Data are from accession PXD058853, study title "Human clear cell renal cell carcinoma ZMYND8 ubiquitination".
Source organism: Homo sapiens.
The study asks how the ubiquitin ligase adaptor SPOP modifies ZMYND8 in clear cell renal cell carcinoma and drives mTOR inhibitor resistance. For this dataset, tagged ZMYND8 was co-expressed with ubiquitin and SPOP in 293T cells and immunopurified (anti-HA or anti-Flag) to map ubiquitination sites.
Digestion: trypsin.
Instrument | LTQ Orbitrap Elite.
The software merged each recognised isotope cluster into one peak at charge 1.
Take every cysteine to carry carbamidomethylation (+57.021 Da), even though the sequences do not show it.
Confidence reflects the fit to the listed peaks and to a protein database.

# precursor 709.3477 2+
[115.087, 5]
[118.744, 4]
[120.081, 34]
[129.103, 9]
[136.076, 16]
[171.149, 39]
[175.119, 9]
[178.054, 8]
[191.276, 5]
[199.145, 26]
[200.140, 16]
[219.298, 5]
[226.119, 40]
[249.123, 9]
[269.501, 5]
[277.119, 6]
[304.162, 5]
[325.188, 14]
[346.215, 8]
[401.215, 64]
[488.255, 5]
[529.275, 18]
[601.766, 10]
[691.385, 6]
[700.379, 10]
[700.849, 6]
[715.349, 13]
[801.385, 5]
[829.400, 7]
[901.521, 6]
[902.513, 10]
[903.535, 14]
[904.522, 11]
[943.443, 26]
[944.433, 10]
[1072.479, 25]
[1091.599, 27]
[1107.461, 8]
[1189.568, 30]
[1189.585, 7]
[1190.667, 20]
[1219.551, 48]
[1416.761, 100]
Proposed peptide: VVFENNWQPER (confidence 99%)
Modified residues: none
Monoisotopic mass: 1416.6786 Da
Error: +1.6 ppm
Share of listed intensity explained: 52%
Cleavages seen: 9 of 10
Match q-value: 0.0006
Protein: RNA-binding protein FXR1 (FXR1, P51114)
Location: 30-40
Taxon: Homo sapiens
Observed mass: 1416.681 Da
Fragment annotation:
  175.12 y1
  304.16 y2
  401.22 y3
  529.28 y4
  715.35 y5
  829.40 y6
  943.44 y7
  1072.48 y8
  1219.55 y9
  199.15 b2
  346.22 b3
  601.77 y9-17(2+)
  171.15 a2
  226.12 int. QP
  249.12 int. FE-28
  277.12 int. FE
  120.08 imm F